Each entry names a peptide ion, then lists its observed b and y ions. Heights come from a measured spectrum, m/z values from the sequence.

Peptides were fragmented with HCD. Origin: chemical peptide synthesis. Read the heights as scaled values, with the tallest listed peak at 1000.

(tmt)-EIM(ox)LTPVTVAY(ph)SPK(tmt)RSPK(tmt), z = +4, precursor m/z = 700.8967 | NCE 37
mz=358.734 | rel_int=80 | label=y4 2+,
mz=359.213 | rel_int=270 | label=b1,
mz=376.276 | rel_int=460 | label=y1,
mz=390.929 | rel_int=70 | label=y6 3+,
mz=419.940 | rel_int=40 | label=y7 3+,
mz=472.297 | rel_int=640 | label=b2,
mz=473.328 | rel_int=250 | label=y2,
mz=524.629 | rel_int=70 | label=y9 3+,
mz=557.651 | rel_int=170 | label=y10 3+,
mz=560.361 | rel_int=110 | label=y3,
mz=585.890 | rel_int=100 | label=y6 2+,
mz=591.334 | rel_int=310 | label=y11 3+,
mz=619.332 | rel_int=840 | label=b3,
mz=629.406 | rel_int=190 | label=y7 2+,
mz=656.708 | rel_int=1000 | label=y13 3+,
mz=690.390 | rel_int=170 | label=y14 3+,
mz=716.462 | rel_int=60 | label=y4,
mz=732.416 | rel_int=660 | label=b4,
mz=750.921 | rel_int=250 | label=y8 2+,
mz=786.439 | rel_int=620 | label=y9 2+,
mz=833.464 | rel_int=510 | label=b5,
mz=835.973 | rel_int=390 | label=y10 2+,
mz=886.497 | rel_int=760 | label=y11 2+,
mz=984.558 | rel_int=820 | label=y13 2+,
mz=1029.585 | rel_int=30 | label=b7,
mz=1035.082 | rel_int=40 | label=y14 2+,
mz=1130.633 | rel_int=30 | label=b8

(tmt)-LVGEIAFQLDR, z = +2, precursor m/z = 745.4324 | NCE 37
mz=175.119 | rel_int=1000 | label=y1,
mz=290.146 | rel_int=70 | label=y2,
mz=343.254 | rel_int=840 | label=b1,
mz=403.230 | rel_int=60 | label=y3,
mz=442.323 | rel_int=340 | label=b2,
mz=499.344 | rel_int=100 | label=b3,
mz=531.289 | rel_int=70 | label=y4,
mz=628.387 | rel_int=630 | label=b4,
mz=678.357 | rel_int=90 | label=y5,
mz=741.471 | rel_int=440 | label=b5,
mz=749.394 | rel_int=140 | label=y6,
mz=812.508 | rel_int=630 | label=b6,
mz=862.478 | rel_int=240 | label=y7,
mz=959.576 | rel_int=240 | label=b7,
mz=991.521 | rel_int=70 | label=y8,
mz=1048.542 | rel_int=520 | label=y9,
mz=1087.635 | rel_int=160 | label=b8,
mz=1147.611 | rel_int=660 | label=y10,
mz=1200.719 | rel_int=30 | label=b9,
mz=1315.746 | rel_int=240 | label=b10

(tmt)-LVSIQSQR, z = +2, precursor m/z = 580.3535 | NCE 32
mz=175.119 | rel_int=760 | label=y1,
mz=303.178 | rel_int=80 | label=y2,
mz=343.254 | rel_int=880 | label=b1,
mz=390.210 | rel_int=90 | label=y3,
mz=442.323 | rel_int=490 | label=b2,
mz=518.268 | rel_int=120 | label=y4,
mz=529.355 | rel_int=490 | label=b3,
mz=631.352 | rel_int=100 | label=y5,
mz=642.439 | rel_int=560 | label=b4,
mz=718.384 | rel_int=640 | label=y6,
mz=770.497 | rel_int=740 | label=b5,
mz=817.453 | rel_int=1000 | label=y7,
mz=857.529 | rel_int=290 | label=b6,
mz=985.588 | rel_int=260 | label=b7

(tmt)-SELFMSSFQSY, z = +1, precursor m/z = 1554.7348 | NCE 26
mz=446.245 | rel_int=100 | label=b2,
mz=559.329 | rel_int=280 | label=b3,
mz=706.397 | rel_int=540 | label=b4,
mz=837.438 | rel_int=680 | label=b5,
mz=924.470 | rel_int=500 | label=b6,
mz=1011.502 | rel_int=450 | label=b7,
mz=1158.570 | rel_int=530 | label=b8,
mz=1286.629 | rel_int=1000 | label=b9,
mz=1373.661 | rel_int=620 | label=b10

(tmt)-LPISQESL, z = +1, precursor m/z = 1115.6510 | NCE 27
mz=343.254 | rel_int=740 | label=b1,
mz=348.177 | rel_int=20 | label=y3,
mz=440.307 | rel_int=60 | label=b2,
mz=476.235 | rel_int=20 | label=y4,
mz=553.391 | rel_int=330 | label=b3,
mz=563.267 | rel_int=60 | label=y5,
mz=640.423 | rel_int=170 | label=b4,
mz=768.482 | rel_int=210 | label=b5,
mz=773.404 | rel_int=1000 | label=y7,
mz=897.524 | rel_int=410 | label=b6,
mz=984.556 | rel_int=230 | label=b7

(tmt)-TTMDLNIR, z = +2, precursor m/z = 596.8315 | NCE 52
mz=175.119 | rel_int=920 | label=y1,
mz=288.203 | rel_int=150 | label=y2,
mz=331.218 | rel_int=350 | label=b1,
mz=402.246 | rel_int=50 | label=y3,
mz=432.266 | rel_int=420 | label=b2,
mz=515.330 | rel_int=390 | label=y4,
mz=563.306 | rel_int=170 | label=b3,
mz=630.357 | rel_int=30 | label=y5,
mz=678.333 | rel_int=1000 | label=b4,
mz=791.417 | rel_int=40 | label=b5,
mz=905.460 | rel_int=20 | label=b6

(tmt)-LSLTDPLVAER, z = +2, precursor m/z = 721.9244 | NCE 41
mz=175.119 | rel_int=300 | label=y1,
mz=304.162 | rel_int=30 | label=y2,
mz=343.254 | rel_int=160 | label=b1,
mz=375.199 | rel_int=50 | label=y3,
mz=430.286 | rel_int=160 | label=b2,
mz=474.267 | rel_int=30 | label=y4,
mz=543.370 | rel_int=80 | label=b3,
mz=587.351 | rel_int=10 | label=y5,
mz=644.418 | rel_int=60 | label=b4,
mz=684.404 | rel_int=1000 | label=y6,
mz=759.445 | rel_int=470 | label=b5,
mz=799.431 | rel_int=10 | label=y7,
mz=856.498 | rel_int=30 | label=b6,
mz=900.479 | rel_int=10 | label=y8,
mz=969.582 | rel_int=60 | label=b7,
mz=1013.563 | rel_int=10 | label=y9,
mz=1100.595 | rel_int=30 | label=y10

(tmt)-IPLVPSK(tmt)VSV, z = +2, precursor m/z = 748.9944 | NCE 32
mz=343.254 | rel_int=1000 | label=b1,
mz=423.268 | rel_int=20 | label=y6 2+,
mz=440.307 | rel_int=10 | label=b2,
mz=472.803 | rel_int=10 | label=y7 2+,
mz=553.391 | rel_int=40 | label=b3,
mz=577.871 | rel_int=40 | label=y9 2+,
mz=597.405 | rel_int=20 | label=b7 2+,
mz=646.939 | rel_int=40 | label=b8 2+,
mz=652.460 | rel_int=80 | label=b4,
mz=690.455 | rel_int=20 | label=b9 2+,
mz=845.529 | rel_int=140 | label=y6,
mz=944.598 | rel_int=20 | label=y7,
mz=1154.735 | rel_int=220 | label=y9

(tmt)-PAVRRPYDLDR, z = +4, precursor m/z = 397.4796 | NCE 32
mz=175.119 | rel_int=690 | label=y1,
mz=270.515 | rel_int=70 | label=b5 3+,
mz=290.146 | rel_int=180 | label=y2,
mz=302.866 | rel_int=30 | label=b6 3+,
mz=327.223 | rel_int=140 | label=b1,
mz=389.690 | rel_int=60 | label=y6 2+,
mz=395.563 | rel_int=1000 | label=b8 3+,
mz=403.230 | rel_int=540 | label=y3,
mz=405.269 | rel_int=40 | label=b5 2+,
mz=433.257 | rel_int=80 | label=b9 3+,
mz=467.741 | rel_int=70 | label=y7 2+,
mz=471.600 | rel_int=660 | label=b10 3+,
mz=518.257 | rel_int=440 | label=y4,
mz=592.841 | rel_int=50 | label=b8 2+,
mz=681.320 | rel_int=110 | label=y5,
mz=778.373 | rel_int=100 | label=y6

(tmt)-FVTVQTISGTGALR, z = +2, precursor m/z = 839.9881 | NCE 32
mz=175.119 | rel_int=450 | label=y1,
mz=288.203 | rel_int=40 | label=y2,
mz=377.239 | rel_int=1000 | label=b1,
mz=416.262 | rel_int=60 | label=y4,
mz=476.307 | rel_int=680 | label=b2,
mz=517.309 | rel_int=30 | label=y5,
mz=574.331 | rel_int=110 | label=y6,
mz=577.355 | rel_int=530 | label=b3,
mz=651.872 | rel_int=80 | label=y13 2+,
mz=661.363 | rel_int=240 | label=y7,
mz=676.423 | rel_int=350 | label=b4,
mz=774.447 | rel_int=160 | label=y8,
mz=804.482 | rel_int=350 | label=b5,
mz=875.495 | rel_int=330 | label=y9,
mz=905.529 | rel_int=280 | label=b6,
mz=1003.553 | rel_int=510 | label=y10,
mz=1018.613 | rel_int=150 | label=b7,
mz=1102.621 | rel_int=320 | label=y11,
mz=1105.646 | rel_int=100 | label=b8,
mz=1162.667 | rel_int=30 | label=b9,
mz=1203.669 | rel_int=740 | label=y12,
mz=1263.715 | rel_int=50 | label=b10,
mz=1302.738 | rel_int=550 | label=y13,
mz=1320.736 | rel_int=40 | label=b11,
mz=1391.773 | rel_int=80 | label=b12,
mz=1504.857 | rel_int=90 | label=b13

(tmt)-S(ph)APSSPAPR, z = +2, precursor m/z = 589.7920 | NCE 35
mz=175.119 | rel_int=280 | label=y1,
mz=272.172 | rel_int=420 | label=y2,
mz=343.209 | rel_int=40 | label=y3,
mz=356.193 | rel_int=120 | label=y7 2+,
mz=397.169 | rel_int=710 | label=b1,
mz=440.262 | rel_int=480 | label=y4,
mz=468.206 | rel_int=220 | label=b2,
mz=527.294 | rel_int=200 | label=y5,
mz=614.326 | rel_int=100 | label=y6,
mz=652.290 | rel_int=40 | label=b4,
mz=711.378 | rel_int=1000 | label=y7,
mz=739.323 | rel_int=80 | label=b5,
mz=782.416 | rel_int=880 | label=y8,
mz=907.412 | rel_int=370 | label=b7

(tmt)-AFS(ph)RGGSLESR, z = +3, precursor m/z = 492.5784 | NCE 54
mz=175.119 | rel_int=870 | label=y1,
mz=262.151 | rel_int=1000 | label=y2,
mz=301.207 | rel_int=680 | label=b1,
mz=391.194 | rel_int=210 | label=y3,
mz=448.276 | rel_int=170 | label=b2,
mz=504.278 | rel_int=110 | label=y4,
mz=591.310 | rel_int=100 | label=y5,
mz=648.331 | rel_int=100 | label=y6,
mz=705.353 | rel_int=250 | label=y7

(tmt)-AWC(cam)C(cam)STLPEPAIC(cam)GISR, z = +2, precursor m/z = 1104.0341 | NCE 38
mz=175.119 | rel_int=210 | label=y1,
mz=262.151 | rel_int=70 | label=y2,
mz=301.207 | rel_int=780 | label=b1,
mz=432.257 | rel_int=150 | label=y4,
mz=487.287 | rel_int=420 | label=b2,
mz=592.287 | rel_int=160 | label=y5,
mz=647.317 | rel_int=230 | label=b3,
mz=705.371 | rel_int=70 | label=y6,
mz=776.408 | rel_int=60 | label=y7,
mz=807.348 | rel_int=190 | label=b4,
mz=873.461 | rel_int=1000 | label=y8,
mz=894.380 | rel_int=240 | label=b5,
mz=995.428 | rel_int=440 | label=b6,
mz=1099.556 | rel_int=720 | label=y10,
mz=1108.512 | rel_int=410 | label=b7,
mz=1212.641 | rel_int=120 | label=y11,
mz=1313.688 | rel_int=70 | label=y12,
mz=1334.607 | rel_int=130 | label=b9,
mz=1400.720 | rel_int=110 | label=y13,
mz=1560.751 | rel_int=60 | label=y14,
mz=1720.781 | rel_int=40 | label=y15

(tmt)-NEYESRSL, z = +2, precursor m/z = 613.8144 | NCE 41
mz=132.102 | rel_int=110 | label=y1,
mz=219.134 | rel_int=180 | label=y2,
mz=344.213 | rel_int=280 | label=b1,
mz=375.235 | rel_int=50 | label=y3,
mz=462.267 | rel_int=560 | label=y4,
mz=473.256 | rel_int=1000 | label=b2,
mz=504.751 | rel_int=120 | label=b6 2+,
mz=548.267 | rel_int=80 | label=b7 2+,
mz=591.310 | rel_int=90 | label=y5,
mz=636.319 | rel_int=570 | label=b3,
mz=754.373 | rel_int=230 | label=y6,
mz=765.362 | rel_int=760 | label=b4,
mz=852.394 | rel_int=250 | label=b5,
mz=883.416 | rel_int=100 | label=y7